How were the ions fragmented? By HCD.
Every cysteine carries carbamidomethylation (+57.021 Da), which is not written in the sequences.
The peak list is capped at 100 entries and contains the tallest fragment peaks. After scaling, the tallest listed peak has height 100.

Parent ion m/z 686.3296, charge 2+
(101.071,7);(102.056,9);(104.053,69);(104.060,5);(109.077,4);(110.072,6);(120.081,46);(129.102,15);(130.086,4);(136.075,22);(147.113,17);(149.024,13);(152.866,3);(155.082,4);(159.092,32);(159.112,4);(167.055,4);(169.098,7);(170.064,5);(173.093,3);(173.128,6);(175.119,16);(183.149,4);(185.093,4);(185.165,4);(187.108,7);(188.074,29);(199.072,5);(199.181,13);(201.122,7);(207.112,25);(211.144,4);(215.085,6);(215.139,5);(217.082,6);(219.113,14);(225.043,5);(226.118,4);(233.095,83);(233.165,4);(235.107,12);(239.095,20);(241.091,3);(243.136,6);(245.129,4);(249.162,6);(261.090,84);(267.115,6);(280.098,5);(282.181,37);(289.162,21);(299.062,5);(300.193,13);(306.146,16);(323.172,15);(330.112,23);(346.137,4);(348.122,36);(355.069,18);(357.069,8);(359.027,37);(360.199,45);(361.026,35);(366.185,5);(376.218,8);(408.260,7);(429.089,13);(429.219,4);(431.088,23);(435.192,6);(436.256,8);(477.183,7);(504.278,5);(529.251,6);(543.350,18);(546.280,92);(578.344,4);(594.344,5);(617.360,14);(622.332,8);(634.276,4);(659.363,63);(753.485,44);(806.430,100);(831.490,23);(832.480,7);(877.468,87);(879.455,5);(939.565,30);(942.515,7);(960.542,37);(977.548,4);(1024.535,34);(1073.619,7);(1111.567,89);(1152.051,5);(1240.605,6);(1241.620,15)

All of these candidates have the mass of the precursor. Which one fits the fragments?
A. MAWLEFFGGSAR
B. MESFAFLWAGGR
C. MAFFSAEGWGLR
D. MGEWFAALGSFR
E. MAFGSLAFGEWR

B, i.e. MESFAFLWAGGR.

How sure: 0.99
Labelled peaks: y1+ at 175.119, y3+ at 289.162, y4+ at 360.199, y5+ at 546.280, y6+ at 659.363, y7+ at 806.430, y8+ at 877.468, y9+ at 1024.535, y10+ at 1111.567, y11+ at 1240.605, b2+ at 261.090, b3+ at 348.122, y5-NH3+ at 529.251, b3-H2O+ at 330.112, b4-H2O+ at 477.183, a2+ at 233.095, int. ES-H2O at 199.072, int. SF-CO at 207.112, int. ES at 217.082, int. FA at 219.113, int. SF at 235.107, int. SFA at 306.146, Imm-E at 102.056, Imm-M at 104.053, Imm-F at 120.081, Imm-W at 159.092